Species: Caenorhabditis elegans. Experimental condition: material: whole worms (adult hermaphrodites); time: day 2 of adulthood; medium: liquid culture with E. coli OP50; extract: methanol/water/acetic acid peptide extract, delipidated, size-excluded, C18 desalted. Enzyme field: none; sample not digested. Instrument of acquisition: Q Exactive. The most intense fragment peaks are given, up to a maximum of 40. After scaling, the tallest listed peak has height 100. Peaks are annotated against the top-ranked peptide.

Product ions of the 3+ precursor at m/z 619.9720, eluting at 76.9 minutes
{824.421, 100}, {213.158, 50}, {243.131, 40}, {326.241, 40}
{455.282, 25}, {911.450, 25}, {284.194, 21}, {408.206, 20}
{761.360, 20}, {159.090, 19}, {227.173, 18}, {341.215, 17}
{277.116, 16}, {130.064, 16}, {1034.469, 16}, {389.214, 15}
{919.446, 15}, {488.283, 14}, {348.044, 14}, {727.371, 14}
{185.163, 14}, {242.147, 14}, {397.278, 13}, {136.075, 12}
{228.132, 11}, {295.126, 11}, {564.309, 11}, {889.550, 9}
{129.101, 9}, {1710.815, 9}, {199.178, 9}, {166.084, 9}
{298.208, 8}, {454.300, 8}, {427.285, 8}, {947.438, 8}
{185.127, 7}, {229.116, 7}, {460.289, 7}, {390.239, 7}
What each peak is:
166.084 y1+ +F
564.309 y4+ +LER
727.371 y5+ +Y
824.421 y6+ +P
911.450 y7+ +S
761.360 b9+
947.438 b10+ +W
1034.469 b11+ +S
919.446 a10+
136.075 Imm-Y
159.090 Imm-W
Call: GGGRAFAGSWSPYLERF (90%)
PTMs: none
Share of listed intensity explained: 35%
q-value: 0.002
Organism: Caenorhabditis elegans
Neutral mass: 1856.894 Da